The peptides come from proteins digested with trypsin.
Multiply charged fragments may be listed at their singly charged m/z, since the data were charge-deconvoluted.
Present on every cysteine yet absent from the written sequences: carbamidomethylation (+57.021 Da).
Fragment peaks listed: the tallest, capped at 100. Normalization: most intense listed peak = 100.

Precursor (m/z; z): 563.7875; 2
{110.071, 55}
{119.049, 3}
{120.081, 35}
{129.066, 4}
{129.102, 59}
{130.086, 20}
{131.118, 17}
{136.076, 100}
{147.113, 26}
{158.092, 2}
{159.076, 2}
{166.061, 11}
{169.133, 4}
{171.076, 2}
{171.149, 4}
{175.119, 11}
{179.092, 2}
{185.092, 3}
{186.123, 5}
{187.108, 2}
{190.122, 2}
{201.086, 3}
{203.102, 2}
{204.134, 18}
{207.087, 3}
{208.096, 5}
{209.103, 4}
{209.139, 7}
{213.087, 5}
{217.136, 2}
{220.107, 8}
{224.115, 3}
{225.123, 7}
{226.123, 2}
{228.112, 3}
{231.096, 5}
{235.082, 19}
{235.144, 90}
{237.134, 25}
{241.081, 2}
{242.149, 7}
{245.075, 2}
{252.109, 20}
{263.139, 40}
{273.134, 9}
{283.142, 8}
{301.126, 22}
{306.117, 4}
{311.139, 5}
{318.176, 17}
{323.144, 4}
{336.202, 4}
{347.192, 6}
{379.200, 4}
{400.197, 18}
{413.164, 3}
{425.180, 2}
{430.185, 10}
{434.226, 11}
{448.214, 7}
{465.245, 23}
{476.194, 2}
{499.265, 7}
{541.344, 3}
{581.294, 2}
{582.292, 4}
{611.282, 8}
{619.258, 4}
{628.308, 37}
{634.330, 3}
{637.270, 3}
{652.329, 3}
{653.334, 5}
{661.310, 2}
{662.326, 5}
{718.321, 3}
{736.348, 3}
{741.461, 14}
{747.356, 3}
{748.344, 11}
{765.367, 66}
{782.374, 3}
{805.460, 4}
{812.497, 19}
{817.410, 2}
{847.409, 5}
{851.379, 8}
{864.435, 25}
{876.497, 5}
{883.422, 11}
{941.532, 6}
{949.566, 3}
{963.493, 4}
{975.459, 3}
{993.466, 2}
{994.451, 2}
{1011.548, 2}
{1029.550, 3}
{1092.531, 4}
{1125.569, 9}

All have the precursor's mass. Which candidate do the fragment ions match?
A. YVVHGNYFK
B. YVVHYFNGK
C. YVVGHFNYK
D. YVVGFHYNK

Option: B; peptide: YVVHYFNGK. Matches (b and y ions) = 7 for A, 10 for B, 6 for C and 5 for D.

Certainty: 99%
Peak labels: {"H immonium": 110.071, "F immonium": 120.081, "y(1)-H2O": 129.102, "y(1)-NH3": 130.086, "Y immonium": 136.076, "y(1)": 147.113, "y(2)-H2O": 186.123, "y(2)-NH3": 187.108, "y(2)": 204.134, "internal-VH-CO": 209.139, "a(2)": 235.144, "internal-VH": 237.134, "b(2)": 263.139, "internal-HY-CO": 273.134, "internal-YF-CO": 283.142, "internal-HY": 301.126, "internal-YF": 311.139, "y(3)": 318.176, "internal-VVH": 336.202, "internal-VHY": 400.197, "internal-YFN": 425.180, "y(4)-NH3": 448.214, "y(4)": 465.245, "b(4)": 499.265, "y(5)-NH3": 611.282, "y(5)": 628.308, "a(5)": 634.330, "b(5)": 662.326, "y(6)-NH3": 748.344, "y(6)": 765.367, "y(7)-NH3": 847.409, "y(7)": 864.435}